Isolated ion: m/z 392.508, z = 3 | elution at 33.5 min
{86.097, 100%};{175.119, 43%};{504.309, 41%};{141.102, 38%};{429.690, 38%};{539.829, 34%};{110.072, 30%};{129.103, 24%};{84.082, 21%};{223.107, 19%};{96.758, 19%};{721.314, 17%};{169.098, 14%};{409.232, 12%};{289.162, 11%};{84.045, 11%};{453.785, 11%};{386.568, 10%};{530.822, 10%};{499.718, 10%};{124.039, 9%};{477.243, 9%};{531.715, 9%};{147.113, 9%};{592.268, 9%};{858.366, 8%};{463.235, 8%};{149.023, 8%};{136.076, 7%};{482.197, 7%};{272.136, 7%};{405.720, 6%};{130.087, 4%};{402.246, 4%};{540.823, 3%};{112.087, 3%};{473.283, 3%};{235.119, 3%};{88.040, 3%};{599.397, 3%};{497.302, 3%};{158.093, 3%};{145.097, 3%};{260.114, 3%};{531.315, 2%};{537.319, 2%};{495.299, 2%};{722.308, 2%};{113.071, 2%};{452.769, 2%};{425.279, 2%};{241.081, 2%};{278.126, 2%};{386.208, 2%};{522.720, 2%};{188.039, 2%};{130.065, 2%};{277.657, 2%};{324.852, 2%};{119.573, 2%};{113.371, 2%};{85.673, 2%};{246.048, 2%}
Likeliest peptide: LGM[+15.9949]HEDSTNR
Chance of being right: 0.99
Monoisotopic mass: 1174.5037 Da | Bonds covered: 7 of 9 | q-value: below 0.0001 | Protein: Hsp90 (TRIADDRAFT_57068, B3S0J1) | Residues the ladder does not order: G2-M3, S7-T8
Fragment ions: 175.119: y1 +R, 289.162: y2 +N, 477.243: y4 +ST, 592.268: y5 +D, 721.314: y6 +E, 858.366: y7 +H, 429.690: y7++, 531.715: y9++ +GM[+15.9949], 158.093: y1-NH3, 272.136: y2-NH3, 499.718: y9-CH4SO++, 522.720: y9-H2O++, 722.308: b7-CH4SO, 84.045: immonium E-H2O, 86.097: immonium L/I, 88.040: immonium D, 110.072: immonium H, 112.087: immonium R-NH3

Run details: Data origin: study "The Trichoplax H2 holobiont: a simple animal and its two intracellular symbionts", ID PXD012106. Taxonomy: Trichoplax sp. H2. Recorded for this sample: material: whole animals. The digesting enzyme was trypsin. Fragmentation by HCD; spectra measured on Q Exactive.